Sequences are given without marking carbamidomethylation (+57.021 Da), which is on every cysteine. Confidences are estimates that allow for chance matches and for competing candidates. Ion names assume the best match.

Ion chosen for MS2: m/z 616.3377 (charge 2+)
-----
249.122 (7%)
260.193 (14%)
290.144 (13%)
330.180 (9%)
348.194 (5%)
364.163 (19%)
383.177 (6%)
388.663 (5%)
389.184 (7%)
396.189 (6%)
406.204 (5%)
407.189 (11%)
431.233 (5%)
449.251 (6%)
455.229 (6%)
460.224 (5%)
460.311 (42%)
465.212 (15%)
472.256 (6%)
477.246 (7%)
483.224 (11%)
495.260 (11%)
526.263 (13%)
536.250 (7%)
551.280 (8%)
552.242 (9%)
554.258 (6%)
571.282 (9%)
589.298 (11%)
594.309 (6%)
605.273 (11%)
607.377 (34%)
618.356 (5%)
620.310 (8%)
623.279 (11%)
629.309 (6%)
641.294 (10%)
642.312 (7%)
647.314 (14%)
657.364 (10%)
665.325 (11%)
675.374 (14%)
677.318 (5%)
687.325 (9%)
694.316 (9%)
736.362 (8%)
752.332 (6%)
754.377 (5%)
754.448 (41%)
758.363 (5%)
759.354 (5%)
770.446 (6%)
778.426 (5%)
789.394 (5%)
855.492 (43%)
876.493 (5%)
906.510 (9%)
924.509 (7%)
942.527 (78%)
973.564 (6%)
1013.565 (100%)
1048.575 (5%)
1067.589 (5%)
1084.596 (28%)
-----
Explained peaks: y2 260.193; y4 460.311; y5 607.377; y6 754.448; y7 855.492; y8 942.527; y9 1013.565; y10 1084.596; b3 290.144; y8-H2O 924.509; y10-NH3 1067.589; b5-H2O 460.224; int TF 249.122; int TFF 396.189; int ASTF 407.189; int STFF 483.224; int FFSI 495.260
Putative peptide: FAASTFFSILK
Conf.: 0.99
Other possibilities: n/a
Elemental formula: C61H90N12O15; Calculated monoisotopic mass: 1230.6649 Da; Matched intensity: 55%; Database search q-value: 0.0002; From protein: Chromosome 6 open reading frame 58 (LOC110529547, A0A060WCI5); Position in protein: 342-352; Observed mass: 1230.661 Da; Order taken from the database: S8-I9, L10-K11

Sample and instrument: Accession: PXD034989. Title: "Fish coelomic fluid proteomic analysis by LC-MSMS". Cleavage enzyme: trypsin. The experiment used timsTOF Pro as its mass spectrometer.